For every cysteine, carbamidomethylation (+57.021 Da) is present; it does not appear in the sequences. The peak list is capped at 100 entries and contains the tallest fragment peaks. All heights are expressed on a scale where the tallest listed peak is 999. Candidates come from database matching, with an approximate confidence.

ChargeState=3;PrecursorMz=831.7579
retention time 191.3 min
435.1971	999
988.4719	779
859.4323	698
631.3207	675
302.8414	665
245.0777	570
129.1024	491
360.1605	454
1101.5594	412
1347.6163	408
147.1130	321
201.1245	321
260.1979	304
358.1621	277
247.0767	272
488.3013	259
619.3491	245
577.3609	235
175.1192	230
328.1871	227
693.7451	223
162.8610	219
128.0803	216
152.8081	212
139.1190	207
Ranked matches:
1. RYDPVIDELMDVTDLVMLDLK (confidence 99%)
PTMs: none
Molecular formula: C110H181N25O36S2
Calculated monoisotopic mass: 2492.2542 Da
Mass error: -1.0 ppm
Cleavages seen: 9 of 20
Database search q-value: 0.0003
Protein's organism: Proteus mirabilis
Labelled peaks:
mz,ion
129.1024,y1-H2O
147.1130,y1
201.1245,VT internal
245.0777,DE internal
247.0767,MD internal
260.1979,y2
328.1871,VID internal
358.1621,IDE internal
360.1605,LMD internal
435.1971,b3
619.3491,y5
631.3207,b5
859.4323,b7
988.4719,b8
1101.5594,b9
1347.6163,b11

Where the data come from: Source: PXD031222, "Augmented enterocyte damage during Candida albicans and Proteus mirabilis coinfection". The study covers Candida albicans and Proteus mirabilis HI4320. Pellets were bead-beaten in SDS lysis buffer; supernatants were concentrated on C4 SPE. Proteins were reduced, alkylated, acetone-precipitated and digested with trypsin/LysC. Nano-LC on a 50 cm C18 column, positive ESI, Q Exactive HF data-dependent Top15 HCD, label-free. Recorded for this sample: strain: HI4320; medium: KBM cell culture medium; treatment: none (unconditioned medium); time: 5 h. The proteins were cleaved with trypsin. Tandem mass spectra were obtained on Q Exactive HF.